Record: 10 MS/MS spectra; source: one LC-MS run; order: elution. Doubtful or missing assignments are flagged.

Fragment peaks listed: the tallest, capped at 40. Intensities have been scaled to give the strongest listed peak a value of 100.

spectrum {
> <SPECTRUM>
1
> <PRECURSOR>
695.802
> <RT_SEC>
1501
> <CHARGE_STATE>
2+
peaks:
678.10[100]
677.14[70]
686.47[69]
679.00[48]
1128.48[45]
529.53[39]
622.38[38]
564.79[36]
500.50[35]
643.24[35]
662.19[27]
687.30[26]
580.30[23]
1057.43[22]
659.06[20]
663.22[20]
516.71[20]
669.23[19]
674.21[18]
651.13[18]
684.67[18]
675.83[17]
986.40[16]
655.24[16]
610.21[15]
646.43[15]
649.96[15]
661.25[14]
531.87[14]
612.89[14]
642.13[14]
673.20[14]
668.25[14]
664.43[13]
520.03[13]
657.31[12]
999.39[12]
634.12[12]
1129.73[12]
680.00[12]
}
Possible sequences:
#1 KAAADAEEEAAADE	90%
Bonds covered: 5 of 13 | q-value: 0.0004 | Neutral mass: 1389.589 Da | Residues the ladder does not order: K1-E7, E8-A10
Peak identities: 657.31: b_7+, 986.40: b_10+, 1057.43: b_11+, 529.53: b_11++, 1128.48: b_12+, 564.79: b_12++, 622.38: b_13++, 686.47: parent-H2O++

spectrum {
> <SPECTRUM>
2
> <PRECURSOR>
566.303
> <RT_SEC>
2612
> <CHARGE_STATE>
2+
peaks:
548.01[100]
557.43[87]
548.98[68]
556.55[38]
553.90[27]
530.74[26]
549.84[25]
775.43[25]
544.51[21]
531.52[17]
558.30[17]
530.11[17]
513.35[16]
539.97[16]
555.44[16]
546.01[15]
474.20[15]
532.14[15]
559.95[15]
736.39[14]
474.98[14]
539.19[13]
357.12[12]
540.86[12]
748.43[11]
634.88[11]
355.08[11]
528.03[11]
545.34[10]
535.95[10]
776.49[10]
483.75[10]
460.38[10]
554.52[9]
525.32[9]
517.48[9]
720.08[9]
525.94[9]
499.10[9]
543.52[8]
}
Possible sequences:
#1 DAAVSTLAEVR	90%
Bonds covered: 2 of 10 | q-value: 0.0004 | Neutral mass: 1130.591 Da | Residues the ladder does not order: D1-V4, S5-L7, A8-R11
Peak identities: 474.20: y_4+, 775.43: y_7+, 357.12: b_4+, 557.43: parent-H2O++, 776.49: y_7+ iso1

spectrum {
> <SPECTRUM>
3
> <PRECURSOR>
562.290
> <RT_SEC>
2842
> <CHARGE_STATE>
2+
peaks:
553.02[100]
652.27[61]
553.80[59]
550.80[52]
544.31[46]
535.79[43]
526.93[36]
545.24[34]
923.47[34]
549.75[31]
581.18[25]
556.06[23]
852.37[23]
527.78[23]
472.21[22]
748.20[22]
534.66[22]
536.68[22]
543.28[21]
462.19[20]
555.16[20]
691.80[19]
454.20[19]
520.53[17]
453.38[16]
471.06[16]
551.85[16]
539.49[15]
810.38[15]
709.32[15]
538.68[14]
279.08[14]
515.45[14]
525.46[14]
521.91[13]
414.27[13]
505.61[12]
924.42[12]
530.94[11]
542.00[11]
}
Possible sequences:
#1 SLASLANEYR	90%
Bonds covered: 4 of 9 | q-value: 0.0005 | Neutral mass: 1122.565 Da | Residues the ladder does not order: S1-L2, S4-L5, N7-R10
Peak identities: 581.18: y_4+, 652.27: y_5+, 852.37: y_7+, 923.47: y_8+, 462.19: y_8++, 472.21: b_5+, 543.28: b_6+, 454.20: b_5-H2O+, 553.02: parent-H2O++, 924.42: y_8+ iso1

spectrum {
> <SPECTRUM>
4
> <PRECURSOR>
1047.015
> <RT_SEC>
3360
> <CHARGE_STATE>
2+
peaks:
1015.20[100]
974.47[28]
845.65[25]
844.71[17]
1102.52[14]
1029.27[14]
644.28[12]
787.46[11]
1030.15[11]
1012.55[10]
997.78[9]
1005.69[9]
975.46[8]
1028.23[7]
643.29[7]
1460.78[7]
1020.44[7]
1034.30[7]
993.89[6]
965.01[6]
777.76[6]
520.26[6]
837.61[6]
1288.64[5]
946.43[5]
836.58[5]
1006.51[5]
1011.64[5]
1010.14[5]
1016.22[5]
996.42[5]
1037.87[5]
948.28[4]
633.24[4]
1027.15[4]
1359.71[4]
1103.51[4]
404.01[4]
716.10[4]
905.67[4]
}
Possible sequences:
#1 [Acetyl]-M[Oxidation]NTDITASVKPEYPVVDR	90%
Bonds covered: 5 of 17 | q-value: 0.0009 | Neutral mass: 2092.015 Da | Residues the ladder does not order: M1-D4, S8-K10, P11-R18
Peak identities: 974.47: y_8+, 1288.64: y_11+, 1359.71: y_12+, 1460.78: y_13+, 787.46: y_14++, 520.26: b_4+, 633.24: b_5+, 1102.52: y_9+ or b_10-NH3+, 975.46: y_8+ iso1

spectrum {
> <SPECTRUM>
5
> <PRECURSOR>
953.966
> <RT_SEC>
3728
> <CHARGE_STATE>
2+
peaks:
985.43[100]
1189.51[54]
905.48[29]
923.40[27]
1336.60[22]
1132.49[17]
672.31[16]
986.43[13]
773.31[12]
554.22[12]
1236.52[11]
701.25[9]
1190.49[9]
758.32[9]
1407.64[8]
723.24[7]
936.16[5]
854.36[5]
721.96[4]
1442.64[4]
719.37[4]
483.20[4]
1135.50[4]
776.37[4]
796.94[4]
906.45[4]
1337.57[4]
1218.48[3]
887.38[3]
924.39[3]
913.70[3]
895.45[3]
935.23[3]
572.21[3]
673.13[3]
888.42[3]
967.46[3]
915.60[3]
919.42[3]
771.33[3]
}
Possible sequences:
#1 YTSLPADFGAIAQNPDAR	80%
Neutral mass: 1905.917 Da
Peak identities: 572.21: y_5+, 771.33: y_7+, 1442.64: y_14+, 721.96: y_14++, 895.45: b_8+, 554.22: y_5-H2O+, 1189.51: b_12-H2O+, 1190.49: b_12-H2O+ iso1

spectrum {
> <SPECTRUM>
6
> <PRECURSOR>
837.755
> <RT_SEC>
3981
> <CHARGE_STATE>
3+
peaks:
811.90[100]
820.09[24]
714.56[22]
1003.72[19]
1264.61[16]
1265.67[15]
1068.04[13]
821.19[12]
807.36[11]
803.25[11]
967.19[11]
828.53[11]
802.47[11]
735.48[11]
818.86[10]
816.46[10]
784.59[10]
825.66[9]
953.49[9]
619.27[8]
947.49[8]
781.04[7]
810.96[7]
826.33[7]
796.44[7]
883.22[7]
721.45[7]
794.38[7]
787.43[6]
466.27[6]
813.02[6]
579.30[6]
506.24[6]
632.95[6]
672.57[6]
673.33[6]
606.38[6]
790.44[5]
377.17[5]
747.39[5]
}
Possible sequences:
#1 [Gln->pyro-Glu]-QQLLLRPESDDSAQLSQIETEK	90%
Bonds covered: 8 of 21 | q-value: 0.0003 | Neutral mass: 2510.243 Da | Residues the ladder does not order: Q1-L4, P7-Q14, L15-S16, T20-K22
Peak identities: 377.17: y_3+, 506.24: y_4+, 619.27: y_5+, 747.39: y_6+, 947.49: y_8+, 967.19: y_17++, 466.27: b_4+, 579.30: b_5+, 735.48: b_6+, 883.22: b_16++, 1003.72: b_18++, 1068.04: b_19++, 816.46: y_7-H2O+

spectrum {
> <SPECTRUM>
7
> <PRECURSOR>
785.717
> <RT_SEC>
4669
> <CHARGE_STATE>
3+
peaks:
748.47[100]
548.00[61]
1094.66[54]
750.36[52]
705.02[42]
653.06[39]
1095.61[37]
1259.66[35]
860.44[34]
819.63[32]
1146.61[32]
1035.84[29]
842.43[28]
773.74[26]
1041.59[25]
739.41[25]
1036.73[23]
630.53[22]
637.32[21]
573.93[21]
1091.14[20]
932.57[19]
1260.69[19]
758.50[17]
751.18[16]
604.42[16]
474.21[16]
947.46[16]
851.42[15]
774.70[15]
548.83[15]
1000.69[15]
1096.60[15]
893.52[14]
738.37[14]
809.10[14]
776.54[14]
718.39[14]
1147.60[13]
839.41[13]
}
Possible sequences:
#1 SVAAELFAASPDDLETTYEAVR	90%
Bonds covered: 9 of 21 | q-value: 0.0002 | Neutral mass: 2354.129 Da | Residues the ladder does not order: S1-F7, P11-E15, E19-A20
Peak identities: 474.21: y_4+, 637.32: y_5+, 738.37: y_6+, 839.41: y_7+, 705.02: y_12++, 748.47: y_13++, 819.63: y_15++, 718.39: b_7+, 860.44: b_9+, 947.46: b_10+, 1041.59: b_20++, 1091.14: b_21++, 739.41: y_13-H2O++, 842.43: b_9-H2O+, 932.57: b_18-H2O++

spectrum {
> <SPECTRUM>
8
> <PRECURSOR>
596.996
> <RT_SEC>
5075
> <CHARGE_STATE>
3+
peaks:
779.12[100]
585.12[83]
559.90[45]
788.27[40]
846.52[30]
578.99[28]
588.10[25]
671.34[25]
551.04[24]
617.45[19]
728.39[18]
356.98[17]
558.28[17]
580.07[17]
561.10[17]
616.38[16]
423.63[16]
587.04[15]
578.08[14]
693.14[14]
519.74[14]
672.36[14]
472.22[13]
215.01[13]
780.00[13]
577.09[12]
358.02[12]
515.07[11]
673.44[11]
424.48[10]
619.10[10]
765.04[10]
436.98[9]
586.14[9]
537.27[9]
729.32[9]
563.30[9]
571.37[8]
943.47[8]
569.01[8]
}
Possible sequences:
#1 DVTELIGNTPLVYLNK	90%
Bonds covered: 7 of 15 | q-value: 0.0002 | Neutral mass: 1787.966 Da | Residues the ladder does not order: D1-V2, T3-L5, N8-T9, P10-V12, Y13-L14, N15-K16
Peak identities: 537.27: y_4+, 846.52: y_7+, 559.90: y_10++, 616.38: y_11++, 788.27: y_14++, 215.01: b_2+, 558.28: b_5+, 671.34: b_6+, 728.39: b_7+, 943.47: b_9+, 472.22: b_9++, 765.04: b_14++, 779.12: y_14-H2O++, 569.01: b_11-NH3++, 672.36: b_6+ iso1, 729.32: b_7+ iso1

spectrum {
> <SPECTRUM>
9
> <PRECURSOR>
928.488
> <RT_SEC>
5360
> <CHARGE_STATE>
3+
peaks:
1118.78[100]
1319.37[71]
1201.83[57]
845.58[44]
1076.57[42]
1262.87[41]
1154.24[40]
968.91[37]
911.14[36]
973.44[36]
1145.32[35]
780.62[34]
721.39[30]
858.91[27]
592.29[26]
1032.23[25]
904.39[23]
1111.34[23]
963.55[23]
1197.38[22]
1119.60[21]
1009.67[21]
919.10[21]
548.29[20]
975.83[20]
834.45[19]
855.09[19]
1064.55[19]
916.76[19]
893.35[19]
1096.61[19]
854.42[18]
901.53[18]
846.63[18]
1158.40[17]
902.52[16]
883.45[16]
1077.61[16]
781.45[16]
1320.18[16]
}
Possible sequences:
#1 ISYIAPAGQYSLQDTVLELEFQGIK	90%
Bonds covered: 11 of 24 | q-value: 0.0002 | Neutral mass: 2782.442 Da | Residues the ladder does not order: I1-I4, P6-Q9, S11-V16, F21-G23
Peak identities: 592.29: y_5+, 721.39: y_6+, 834.45: y_7+, 963.55: y_8+, 1076.57: y_9+, 1118.78: y_20++, 1154.24: y_21++, 548.29: b_5+, 901.53: b_9+, 1064.55: b_10+, 854.42: b_16++, 911.14: b_17++, 975.83: b_18++, 1032.23: b_19++, 1096.61: b_20++, 1262.87: b_23++, 1319.37: b_24++, 883.45: b_9-H2O+, 845.58: b_16-H2O++, 1077.61: y_9+ iso1

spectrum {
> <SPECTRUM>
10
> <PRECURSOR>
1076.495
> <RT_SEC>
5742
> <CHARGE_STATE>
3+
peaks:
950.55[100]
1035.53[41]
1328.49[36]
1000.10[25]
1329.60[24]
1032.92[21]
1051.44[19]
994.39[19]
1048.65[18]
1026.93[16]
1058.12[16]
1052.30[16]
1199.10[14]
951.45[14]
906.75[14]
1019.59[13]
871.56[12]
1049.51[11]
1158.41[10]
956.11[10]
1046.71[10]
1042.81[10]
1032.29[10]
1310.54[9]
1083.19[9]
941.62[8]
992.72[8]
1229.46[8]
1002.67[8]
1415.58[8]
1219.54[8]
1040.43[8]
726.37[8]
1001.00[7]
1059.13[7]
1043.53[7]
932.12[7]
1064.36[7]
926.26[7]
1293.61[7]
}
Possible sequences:
#1 EVEDSELADVAAVSAGNNYEIGNMIAEAMSK	90%
Bonds covered: 9 of 30 | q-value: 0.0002 | Neutral mass: 3226.463 Da | Residues the ladder does not order: E1-A11, G16-Y19, N23-K31
Peak identities: 994.39: y_9+, 1051.44: y_10+, 1293.61: y_12+, 871.56: y_16++, 906.75: y_17++, 950.55: y_18++, 1000.10: y_19++, 1035.53: y_20++, 1158.41: b_11+, 1229.46: b_12+, 1328.49: b_13+, 1415.58: b_14+, 1032.92: b_20++, 1310.54: b_13-H2O+, 1329.60: b_13+ iso1

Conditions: Proteins were cut into peptides with trypsin. The data were collected using CID fragmentation. The fragment scans are low resolution (about ±0.5 m/z).